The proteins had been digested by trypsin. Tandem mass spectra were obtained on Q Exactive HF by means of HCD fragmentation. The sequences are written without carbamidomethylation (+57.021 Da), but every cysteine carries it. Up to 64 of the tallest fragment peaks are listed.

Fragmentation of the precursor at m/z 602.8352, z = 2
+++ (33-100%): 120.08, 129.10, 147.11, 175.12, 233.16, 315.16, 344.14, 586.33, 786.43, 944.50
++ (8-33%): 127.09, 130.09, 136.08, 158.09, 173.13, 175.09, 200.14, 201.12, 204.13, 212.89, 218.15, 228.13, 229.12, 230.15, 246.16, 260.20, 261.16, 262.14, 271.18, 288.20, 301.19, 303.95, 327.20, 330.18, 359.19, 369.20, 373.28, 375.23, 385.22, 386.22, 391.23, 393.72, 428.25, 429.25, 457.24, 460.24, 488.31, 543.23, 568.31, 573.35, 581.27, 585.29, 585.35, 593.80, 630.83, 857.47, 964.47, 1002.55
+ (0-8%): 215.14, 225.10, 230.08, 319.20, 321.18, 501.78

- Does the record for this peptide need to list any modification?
  No, nothing to report.

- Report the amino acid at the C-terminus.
  Lysine (K)

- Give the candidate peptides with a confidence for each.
  #1 FISAPTKTPDK: 99%

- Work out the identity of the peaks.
    120.08 imm. F
  129.10 y1-H2O
  130.09 y1-NH3
  147.11 y1
  233.16 a2
  261.16 b2
  262.14 y2
  327.20 internal-PTK
  330.18 b3-H2O
  359.19 y3
  393.72 y7++
  428.25 internal-PTKT
  460.24 y4
  786.43 y7
  857.47 y8
  944.50 y9

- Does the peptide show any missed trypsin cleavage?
  missed=1; after K7.